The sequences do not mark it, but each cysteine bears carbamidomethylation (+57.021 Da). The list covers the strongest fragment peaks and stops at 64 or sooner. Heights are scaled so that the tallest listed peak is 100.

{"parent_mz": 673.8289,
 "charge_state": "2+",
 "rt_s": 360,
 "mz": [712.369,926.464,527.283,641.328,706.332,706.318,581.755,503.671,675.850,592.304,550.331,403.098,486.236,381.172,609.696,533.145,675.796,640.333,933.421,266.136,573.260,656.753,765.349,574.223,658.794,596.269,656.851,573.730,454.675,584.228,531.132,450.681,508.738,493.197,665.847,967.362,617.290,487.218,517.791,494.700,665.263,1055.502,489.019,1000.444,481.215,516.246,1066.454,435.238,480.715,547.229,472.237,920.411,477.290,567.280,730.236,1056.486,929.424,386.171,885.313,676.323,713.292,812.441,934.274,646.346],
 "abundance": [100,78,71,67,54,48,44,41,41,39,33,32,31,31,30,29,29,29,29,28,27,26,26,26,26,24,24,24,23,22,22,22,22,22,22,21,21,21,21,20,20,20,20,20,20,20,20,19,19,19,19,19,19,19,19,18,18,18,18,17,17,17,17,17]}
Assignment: YKEDVAGGPGPTR
Reliability: 99%
Also possible: none in contention
Modified residues: none; Precursor error: -14.4 ppm; Share of listed intensity explained: 27%; Backbone bonds with an ion: 6 of 12; Observed mass: 1345.643 Da; Termini: one end was not made by the enzyme
Peak annotations:
  472.237 int(KEDV)
  527.283 y5
  567.280 y6-17
  592.304 y12^2
  617.290 b5-18
  641.328 y7
  706.332 b6
  712.369 y8
  926.464 y10
  1055.502 y11

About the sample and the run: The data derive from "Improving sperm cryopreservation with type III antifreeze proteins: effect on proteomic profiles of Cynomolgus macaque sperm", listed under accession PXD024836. Experimental condition: organism: Macaca fascicularis; material: sperm. Cleaved with trypsin. Instrument | timsTOF Pro.